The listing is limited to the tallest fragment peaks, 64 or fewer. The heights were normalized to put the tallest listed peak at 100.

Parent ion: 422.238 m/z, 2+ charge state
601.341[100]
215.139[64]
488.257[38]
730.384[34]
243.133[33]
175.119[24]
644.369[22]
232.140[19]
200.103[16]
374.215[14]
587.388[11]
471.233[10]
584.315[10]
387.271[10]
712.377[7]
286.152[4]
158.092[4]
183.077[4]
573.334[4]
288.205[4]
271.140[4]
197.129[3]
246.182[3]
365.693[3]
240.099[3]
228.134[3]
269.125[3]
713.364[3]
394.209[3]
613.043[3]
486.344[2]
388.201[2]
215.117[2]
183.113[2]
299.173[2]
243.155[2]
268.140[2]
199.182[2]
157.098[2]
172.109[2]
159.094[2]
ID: LELNAQR
Match probability: 0.99
Close rivals: n/a
Modifications: none | Calculated mass: 842.4610 Da | Intensity explained: 77% | Cleavages seen: 5 of 6 | Source protein: Adenylosuccinate lyase (purB, Q9I0K9) | Measured neutral mass: 842.461 Da | Residues the ladder does not order: A5-Q6
Peak annotations:
mz,ion
175.12,y1
374.22,y3
488.26,y4
601.34,y5
730.38,y6
365.69,y6^2
243.13,b2
158.09,y1-NH3
286.15,y2-NH3
471.23,y4-NH3
584.32,y5-NH3
712.38,y6-H2O
713.36,y6-NH3
215.14,a2
172.11,int AQ-CO
200.10,int AQ
228.13,int LN
299.17,int LNA

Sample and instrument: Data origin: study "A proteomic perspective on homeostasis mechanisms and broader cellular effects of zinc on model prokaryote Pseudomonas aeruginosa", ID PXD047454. The sample derives from Pseudomonas aeruginosa PAO1. The sample: material: cells; medium: M9 minimal medium; time: 16 h (mid-log phase). Proteolytic enzyme: trypsin. Measurements were performed with Q Exactive as the instrument.